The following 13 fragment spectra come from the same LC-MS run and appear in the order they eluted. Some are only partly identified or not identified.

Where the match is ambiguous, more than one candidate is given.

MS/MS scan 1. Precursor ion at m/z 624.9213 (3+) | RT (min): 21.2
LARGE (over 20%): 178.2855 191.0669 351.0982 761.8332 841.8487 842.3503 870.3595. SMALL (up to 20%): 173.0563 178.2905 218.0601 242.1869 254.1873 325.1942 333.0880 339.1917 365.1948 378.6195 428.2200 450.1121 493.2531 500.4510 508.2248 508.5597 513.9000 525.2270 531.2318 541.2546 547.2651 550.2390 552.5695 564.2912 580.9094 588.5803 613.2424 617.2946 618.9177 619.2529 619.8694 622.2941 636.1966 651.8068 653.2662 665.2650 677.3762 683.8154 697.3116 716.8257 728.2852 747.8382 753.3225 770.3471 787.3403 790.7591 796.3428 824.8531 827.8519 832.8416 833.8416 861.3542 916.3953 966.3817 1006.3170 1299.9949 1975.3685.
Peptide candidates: no confident match

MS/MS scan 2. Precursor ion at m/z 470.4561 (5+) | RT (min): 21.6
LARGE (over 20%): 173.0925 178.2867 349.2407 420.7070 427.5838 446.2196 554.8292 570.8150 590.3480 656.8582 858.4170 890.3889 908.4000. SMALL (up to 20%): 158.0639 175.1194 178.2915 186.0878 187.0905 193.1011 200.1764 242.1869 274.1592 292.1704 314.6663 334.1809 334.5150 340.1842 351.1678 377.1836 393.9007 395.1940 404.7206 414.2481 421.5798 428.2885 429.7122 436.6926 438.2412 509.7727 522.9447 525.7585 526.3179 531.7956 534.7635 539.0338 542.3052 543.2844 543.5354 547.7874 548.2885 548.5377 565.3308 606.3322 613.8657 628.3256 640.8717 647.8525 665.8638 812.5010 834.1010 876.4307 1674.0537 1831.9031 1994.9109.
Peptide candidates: unknown

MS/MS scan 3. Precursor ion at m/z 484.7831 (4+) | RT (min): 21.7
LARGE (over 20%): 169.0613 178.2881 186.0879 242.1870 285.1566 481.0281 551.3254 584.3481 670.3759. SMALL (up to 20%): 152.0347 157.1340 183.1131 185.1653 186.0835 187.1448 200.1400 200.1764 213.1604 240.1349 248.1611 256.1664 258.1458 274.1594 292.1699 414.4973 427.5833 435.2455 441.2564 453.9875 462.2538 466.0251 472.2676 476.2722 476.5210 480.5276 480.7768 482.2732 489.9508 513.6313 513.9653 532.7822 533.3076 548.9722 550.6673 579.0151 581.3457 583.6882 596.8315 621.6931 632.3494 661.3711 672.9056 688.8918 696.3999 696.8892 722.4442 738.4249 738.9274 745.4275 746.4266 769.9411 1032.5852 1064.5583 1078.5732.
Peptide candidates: no confident match

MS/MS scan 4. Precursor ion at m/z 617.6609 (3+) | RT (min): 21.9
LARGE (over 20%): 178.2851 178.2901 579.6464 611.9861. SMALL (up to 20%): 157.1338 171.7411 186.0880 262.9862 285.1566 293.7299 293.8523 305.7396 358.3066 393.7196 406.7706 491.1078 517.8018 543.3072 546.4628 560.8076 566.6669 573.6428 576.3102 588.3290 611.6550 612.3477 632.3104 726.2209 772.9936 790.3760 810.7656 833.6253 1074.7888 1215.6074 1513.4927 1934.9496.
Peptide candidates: no peptide assigned

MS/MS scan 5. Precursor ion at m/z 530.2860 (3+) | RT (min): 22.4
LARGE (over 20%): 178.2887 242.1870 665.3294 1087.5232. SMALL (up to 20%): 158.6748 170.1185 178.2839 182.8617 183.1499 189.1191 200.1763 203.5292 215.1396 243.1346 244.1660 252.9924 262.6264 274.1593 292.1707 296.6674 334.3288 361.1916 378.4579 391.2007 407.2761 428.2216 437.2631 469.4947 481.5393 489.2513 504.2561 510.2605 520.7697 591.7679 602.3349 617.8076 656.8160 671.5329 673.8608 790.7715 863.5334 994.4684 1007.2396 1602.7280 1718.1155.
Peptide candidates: unidentified

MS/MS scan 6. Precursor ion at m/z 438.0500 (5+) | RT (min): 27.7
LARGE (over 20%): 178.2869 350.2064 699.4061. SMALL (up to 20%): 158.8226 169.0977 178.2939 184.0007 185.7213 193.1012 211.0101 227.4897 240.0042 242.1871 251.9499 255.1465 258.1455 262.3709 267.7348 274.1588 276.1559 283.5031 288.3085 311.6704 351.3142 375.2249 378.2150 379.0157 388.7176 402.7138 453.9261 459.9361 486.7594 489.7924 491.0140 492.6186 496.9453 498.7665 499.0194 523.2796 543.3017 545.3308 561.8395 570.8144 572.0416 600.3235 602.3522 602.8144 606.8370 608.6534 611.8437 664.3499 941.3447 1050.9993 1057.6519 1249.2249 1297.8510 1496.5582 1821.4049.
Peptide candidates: no confident match

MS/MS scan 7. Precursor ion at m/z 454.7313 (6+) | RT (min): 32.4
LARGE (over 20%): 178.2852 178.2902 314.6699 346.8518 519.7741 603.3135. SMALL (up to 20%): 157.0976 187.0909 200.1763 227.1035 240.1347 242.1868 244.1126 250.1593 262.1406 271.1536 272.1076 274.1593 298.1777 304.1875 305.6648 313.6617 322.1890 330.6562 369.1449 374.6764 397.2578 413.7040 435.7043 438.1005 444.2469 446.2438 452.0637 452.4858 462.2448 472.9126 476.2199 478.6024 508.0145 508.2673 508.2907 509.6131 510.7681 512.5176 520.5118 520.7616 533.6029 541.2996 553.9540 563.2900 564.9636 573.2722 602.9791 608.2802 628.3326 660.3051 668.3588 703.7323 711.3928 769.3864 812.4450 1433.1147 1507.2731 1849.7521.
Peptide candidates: no reliable match

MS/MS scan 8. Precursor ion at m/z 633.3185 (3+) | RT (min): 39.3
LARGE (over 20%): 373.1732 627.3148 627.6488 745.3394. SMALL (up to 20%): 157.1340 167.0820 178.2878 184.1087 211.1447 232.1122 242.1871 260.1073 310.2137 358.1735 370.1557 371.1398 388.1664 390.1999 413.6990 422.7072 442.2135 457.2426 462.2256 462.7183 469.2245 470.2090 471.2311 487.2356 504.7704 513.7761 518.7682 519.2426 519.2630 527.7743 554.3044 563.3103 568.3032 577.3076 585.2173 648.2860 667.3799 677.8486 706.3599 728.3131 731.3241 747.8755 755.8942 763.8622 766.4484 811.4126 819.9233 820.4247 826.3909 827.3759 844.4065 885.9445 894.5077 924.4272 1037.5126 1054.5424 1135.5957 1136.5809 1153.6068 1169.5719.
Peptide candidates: unassigned

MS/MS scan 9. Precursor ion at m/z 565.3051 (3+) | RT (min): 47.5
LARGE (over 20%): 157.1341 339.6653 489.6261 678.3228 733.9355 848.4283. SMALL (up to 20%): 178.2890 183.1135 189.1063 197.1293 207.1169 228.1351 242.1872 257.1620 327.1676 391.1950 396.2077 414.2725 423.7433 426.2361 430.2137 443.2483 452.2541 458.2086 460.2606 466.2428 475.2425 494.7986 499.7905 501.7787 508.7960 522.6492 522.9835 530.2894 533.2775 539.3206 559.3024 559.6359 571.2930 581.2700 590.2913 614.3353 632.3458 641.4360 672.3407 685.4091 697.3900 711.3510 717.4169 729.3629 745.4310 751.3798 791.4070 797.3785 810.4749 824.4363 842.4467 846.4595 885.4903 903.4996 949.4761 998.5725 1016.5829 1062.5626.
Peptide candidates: no reliable match

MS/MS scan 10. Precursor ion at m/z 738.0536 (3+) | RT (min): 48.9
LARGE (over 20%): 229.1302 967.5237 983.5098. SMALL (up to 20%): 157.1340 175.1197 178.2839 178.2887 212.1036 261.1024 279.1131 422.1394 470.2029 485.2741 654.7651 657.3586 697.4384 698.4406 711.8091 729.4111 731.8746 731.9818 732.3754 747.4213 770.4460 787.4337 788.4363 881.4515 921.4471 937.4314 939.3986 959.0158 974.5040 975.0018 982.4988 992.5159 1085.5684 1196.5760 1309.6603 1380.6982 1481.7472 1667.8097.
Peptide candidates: none found

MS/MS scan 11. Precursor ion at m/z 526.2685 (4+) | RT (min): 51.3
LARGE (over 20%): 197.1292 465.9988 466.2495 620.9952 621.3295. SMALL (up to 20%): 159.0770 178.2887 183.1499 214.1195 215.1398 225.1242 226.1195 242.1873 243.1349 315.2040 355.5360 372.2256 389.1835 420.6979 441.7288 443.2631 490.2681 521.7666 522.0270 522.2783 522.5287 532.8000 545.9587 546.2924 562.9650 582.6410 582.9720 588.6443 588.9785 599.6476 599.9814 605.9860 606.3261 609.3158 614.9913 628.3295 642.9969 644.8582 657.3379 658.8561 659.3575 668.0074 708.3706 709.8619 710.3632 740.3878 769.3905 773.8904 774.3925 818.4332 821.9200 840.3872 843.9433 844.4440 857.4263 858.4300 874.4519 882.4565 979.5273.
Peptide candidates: unassigned
Several fragments fit a peptide of similar m/z: ELPQYIKDHPIYYAGPAK (4+, m/z 526.53): 243.1349 [b2], 315.2040 [y3], 372.2256 [y4], 443.2631 [y5], 606.3261 [y6], 769.3905 [y7], 979.5273 [y9]

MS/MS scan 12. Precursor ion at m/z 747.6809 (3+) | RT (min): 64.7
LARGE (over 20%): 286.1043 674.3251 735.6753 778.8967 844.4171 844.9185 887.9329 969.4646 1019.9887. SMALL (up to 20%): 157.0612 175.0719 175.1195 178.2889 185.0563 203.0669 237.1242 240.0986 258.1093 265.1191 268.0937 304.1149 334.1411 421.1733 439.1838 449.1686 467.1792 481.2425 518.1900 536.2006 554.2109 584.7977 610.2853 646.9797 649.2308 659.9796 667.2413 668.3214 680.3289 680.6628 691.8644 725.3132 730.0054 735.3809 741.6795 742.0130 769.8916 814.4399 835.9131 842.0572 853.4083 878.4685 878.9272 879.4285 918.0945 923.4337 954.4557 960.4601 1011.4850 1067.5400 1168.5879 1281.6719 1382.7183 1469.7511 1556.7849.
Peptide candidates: no peptide assigned

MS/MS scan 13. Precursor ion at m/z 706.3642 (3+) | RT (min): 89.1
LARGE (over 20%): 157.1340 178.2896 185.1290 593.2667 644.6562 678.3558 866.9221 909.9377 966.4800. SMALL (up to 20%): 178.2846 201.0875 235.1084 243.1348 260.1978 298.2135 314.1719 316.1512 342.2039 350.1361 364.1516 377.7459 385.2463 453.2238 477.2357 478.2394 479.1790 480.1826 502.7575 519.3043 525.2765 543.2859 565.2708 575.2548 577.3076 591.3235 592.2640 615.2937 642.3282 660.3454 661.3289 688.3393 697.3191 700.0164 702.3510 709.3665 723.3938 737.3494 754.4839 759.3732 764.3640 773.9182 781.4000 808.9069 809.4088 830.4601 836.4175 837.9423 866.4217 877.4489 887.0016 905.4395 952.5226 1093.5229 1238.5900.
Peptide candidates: not identified

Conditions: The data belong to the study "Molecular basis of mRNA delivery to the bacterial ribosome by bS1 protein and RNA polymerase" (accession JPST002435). Species of origin: Escherichia coli. Recorded for this sample: fraction: peptide SEC fraction 9. Proteolysis was carried out with trypsin. Instrument used: Orbitrap Fusion Lumos. Fragmentation used: HCD.